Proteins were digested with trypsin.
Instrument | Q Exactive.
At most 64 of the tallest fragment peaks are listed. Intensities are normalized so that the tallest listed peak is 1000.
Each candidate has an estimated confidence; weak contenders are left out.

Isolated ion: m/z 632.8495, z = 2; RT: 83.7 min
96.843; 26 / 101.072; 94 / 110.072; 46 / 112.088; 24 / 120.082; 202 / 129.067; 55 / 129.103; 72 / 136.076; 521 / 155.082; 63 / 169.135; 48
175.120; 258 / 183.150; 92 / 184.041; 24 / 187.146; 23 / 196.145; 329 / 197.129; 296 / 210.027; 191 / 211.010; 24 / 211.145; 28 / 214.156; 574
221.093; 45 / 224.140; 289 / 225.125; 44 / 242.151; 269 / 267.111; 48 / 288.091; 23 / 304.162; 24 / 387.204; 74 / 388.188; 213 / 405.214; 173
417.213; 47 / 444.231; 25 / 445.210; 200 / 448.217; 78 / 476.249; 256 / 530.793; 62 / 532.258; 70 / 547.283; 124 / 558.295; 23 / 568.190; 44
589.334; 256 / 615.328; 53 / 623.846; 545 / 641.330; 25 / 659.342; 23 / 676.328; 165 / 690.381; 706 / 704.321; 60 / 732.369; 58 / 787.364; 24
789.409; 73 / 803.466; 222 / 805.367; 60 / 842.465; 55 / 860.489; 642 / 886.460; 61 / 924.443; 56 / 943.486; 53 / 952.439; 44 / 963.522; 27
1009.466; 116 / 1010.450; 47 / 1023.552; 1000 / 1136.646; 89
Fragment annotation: [(175.120, "y1 +R"), (304.162, "y2 +E"), (476.249, "y4 +AT"), (589.334, "y5 +I"), (690.381, "y6 +T"), (803.466, "y7 +L"), (1023.552, "y9 +YG"), (1136.646, "y10 +L"), (242.151, "b2 +QL"), (405.214, "b3 +Y"), (860.489, "b8"), (224.140, "b2-H2O"), (225.125, "b2-NH3"), (387.204, "b3-H2O"), (388.188, "b3-NH3"), (444.231, "b4-H2O"), (445.210, "b4-NH3"), (558.295, "b5-NH3"), (659.342, "b6-NH3"), (101.072, "a1"), (214.156, "a2"), (623.846, "precursor-H2O 2+"), (221.093, "int YG"), (112.088, "imm(R-NH3)"), (136.076, "imm(Y)")]
Proposed sequence: QLYGLTIATER (prob. 99%)
Chemical formula: C56H93N15O18 | Calculated monoisotopic mass: 1263.6823 Da | Mass error: +1.7 ppm | Bond coverage: 10 of 10 | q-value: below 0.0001
Likely co-fragmented peptide: TRTETDTFGPIEVASDR, charge 3, m/z 632.31; its peaks: y4 448.217, y5 547.283, y6 676.328, b6 704.321, y7 789.409, b7 805.367, y9 943.486, b8 952.439, b9 1009.466